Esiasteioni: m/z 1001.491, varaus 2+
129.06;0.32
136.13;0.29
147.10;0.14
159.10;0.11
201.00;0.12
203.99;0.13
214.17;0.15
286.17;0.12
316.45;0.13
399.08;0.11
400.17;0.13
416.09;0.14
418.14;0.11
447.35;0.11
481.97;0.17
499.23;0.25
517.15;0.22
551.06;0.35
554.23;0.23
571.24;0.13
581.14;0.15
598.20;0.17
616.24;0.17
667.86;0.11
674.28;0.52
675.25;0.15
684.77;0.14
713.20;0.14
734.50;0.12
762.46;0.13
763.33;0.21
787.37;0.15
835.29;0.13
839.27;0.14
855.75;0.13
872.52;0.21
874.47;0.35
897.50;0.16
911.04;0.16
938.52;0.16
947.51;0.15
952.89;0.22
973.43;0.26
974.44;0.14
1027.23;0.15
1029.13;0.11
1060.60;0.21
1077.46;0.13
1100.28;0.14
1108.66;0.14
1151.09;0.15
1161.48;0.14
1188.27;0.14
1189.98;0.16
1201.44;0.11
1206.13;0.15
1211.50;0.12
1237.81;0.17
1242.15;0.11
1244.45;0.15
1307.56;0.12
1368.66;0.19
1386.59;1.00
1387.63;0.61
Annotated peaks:
147.10  y1 +K
203.99  y2 +G
674.28  y7
787.37  y8 +L
874.47  y9 +S
973.43  y10 +V
1386.59  y14
214.17  b2 +VN
416.09  b4 +SD
517.15  b5 +T
616.24  b6 +V
713.20  b7 +P
129.06  y1-H2O
1368.66  y14-H2O
399.08  b4-NH3
499.23  b5-H2O
598.20  b6-H2O
675.25  y7 isotope
974.44  y10 isotope
1387.63  y14 isotope
Best candidate: VNSDTVPTNTVSLPSGDNGK [high, 99%]
Formula: C82H136N24O34
Theoretical neutral mass: 2000.9651 Da
Explained intensity: 44%
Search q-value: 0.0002
Species: Mus musculus
Residues whose order the peaks leave open: V1-N2, S3-D4, T8-T10, P14-N18

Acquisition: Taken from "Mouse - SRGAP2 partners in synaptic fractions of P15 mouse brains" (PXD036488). Source organism: Mus musculus. The sample: strain: Swiss; material: brain synaptic membrane fraction; time: postnatal day 15; extract: co-immunoprecipitation, on-bead tryptic digest. Protease for the digest: trypsin. The peptide ions were fragmented by HCD; the mass spectrometer was Orbitrap Fusion. The fragment scans are low resolution (about ±0.5 m/z).